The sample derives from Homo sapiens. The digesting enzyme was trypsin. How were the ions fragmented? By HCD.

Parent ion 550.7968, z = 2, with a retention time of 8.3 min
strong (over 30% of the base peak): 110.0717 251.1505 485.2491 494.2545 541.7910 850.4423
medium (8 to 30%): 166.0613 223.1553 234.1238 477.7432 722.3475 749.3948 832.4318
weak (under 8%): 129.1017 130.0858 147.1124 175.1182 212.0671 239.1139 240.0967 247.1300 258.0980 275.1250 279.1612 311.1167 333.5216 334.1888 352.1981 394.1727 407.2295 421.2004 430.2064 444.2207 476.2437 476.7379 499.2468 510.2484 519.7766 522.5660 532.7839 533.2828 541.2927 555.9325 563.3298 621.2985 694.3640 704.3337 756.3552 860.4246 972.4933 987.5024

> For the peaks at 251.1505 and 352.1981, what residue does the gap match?
The gap is 101.0476, which matches threonine (T), residue mass 101.0477.

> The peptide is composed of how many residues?
Peptide length = 9 residues.

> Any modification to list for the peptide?
Modifications to report: none.

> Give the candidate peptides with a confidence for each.
IHTGERPYK (prob. 95%) or LHTGERPYK (prob. 5%)
Leucine and isoleucine cannot be told apart here.

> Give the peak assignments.
110.0717: imm(H), 129.1017: y1-H2O, 130.0858: y1-NH3, 147.1124: y1, 223.1553: a2, 239.1139: internal HT, 251.1505: b2, 334.1888: b3-H2O, 352.1981: b3, 407.2295: y3, 444.2207: internal TGER, 477.7432: b8²⁺, 485.2491: y8-H2O²⁺, 494.2545: y8²⁺, 541.7910: prec-H2O²⁺, 563.3298: y4, 694.3640: b6, 749.3948: y6, 832.4318: y7-H2O, 850.4423: y7, 987.5024: y8

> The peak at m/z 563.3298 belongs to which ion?
Peak at m/z 563.3298, assigned y4: the last 4 residues (RPYK), charge 1+.